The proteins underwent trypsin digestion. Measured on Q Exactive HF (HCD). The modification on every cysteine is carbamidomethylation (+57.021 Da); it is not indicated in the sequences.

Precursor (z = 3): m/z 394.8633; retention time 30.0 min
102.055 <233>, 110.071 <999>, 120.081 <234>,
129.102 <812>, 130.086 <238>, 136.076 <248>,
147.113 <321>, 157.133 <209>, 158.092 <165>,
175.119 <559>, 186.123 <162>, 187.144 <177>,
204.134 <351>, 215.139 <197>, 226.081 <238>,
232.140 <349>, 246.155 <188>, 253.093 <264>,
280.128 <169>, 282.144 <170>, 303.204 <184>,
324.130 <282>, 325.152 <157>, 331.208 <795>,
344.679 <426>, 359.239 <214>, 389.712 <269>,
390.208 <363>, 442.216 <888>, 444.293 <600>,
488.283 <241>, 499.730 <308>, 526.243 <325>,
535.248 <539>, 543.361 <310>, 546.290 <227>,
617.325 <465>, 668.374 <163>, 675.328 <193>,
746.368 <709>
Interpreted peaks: y1 175.119; y2 246.155; y3 359.239; y4 488.283; y5 617.325; y6 746.368; y7(2+) 442.216; y8(2+) 499.730; y9(2+) 535.248; y1-NH3 158.092; y9-H2O(2+) 526.243; b3-H2O 282.144; a2 157.133; int. DH 253.093; int. ADH 324.130; immonium E 102.055; immonium H 110.071
Candidates:
1. LADHEEELAR	99%
Chemical formula: C49H79N15O19
Error: +0.3 ppm
Share of listed intensity explained: 48%
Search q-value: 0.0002
Measured neutral mass: 1181.568 Da